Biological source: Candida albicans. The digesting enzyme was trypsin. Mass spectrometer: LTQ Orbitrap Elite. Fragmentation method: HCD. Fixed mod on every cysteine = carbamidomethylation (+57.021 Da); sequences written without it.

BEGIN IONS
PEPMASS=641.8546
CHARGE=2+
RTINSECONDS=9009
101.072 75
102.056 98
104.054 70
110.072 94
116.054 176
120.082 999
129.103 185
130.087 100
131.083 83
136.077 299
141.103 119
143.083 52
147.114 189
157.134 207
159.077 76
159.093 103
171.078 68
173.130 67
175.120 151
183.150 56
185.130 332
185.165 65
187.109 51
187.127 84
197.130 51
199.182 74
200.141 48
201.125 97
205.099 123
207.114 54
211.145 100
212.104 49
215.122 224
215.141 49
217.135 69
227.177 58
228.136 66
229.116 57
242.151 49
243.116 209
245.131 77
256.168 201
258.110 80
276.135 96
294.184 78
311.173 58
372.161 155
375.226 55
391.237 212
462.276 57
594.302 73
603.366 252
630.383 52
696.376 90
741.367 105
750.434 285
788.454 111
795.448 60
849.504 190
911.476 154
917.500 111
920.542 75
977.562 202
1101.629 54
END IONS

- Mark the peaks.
  y1 +R 175.120 | y5 603.366 | y6 +F 750.434 | y7 +V 849.504 | y8 +A 920.542 | y9 +G 977.562 | b2 +SA 159.077 | a2 131.083 | int. GAV 228.136 | int. AFG 276.135 | imm(F) 120.082

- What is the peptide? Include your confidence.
  SAFGAVFPLFAR
Chance of being right: 99%
Alternative assignments: none

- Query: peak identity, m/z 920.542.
  m/z 920.542 is y8: the last 8 residues (AVFPLFAR), charge 1+.

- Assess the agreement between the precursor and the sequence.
  The expected m/z is 641.8508, making the error +6.0 ppm.

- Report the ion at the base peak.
  Peak at m/z 120.082, assigned imm(F): the immonium ion of phenylalanine.

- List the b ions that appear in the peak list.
  b2.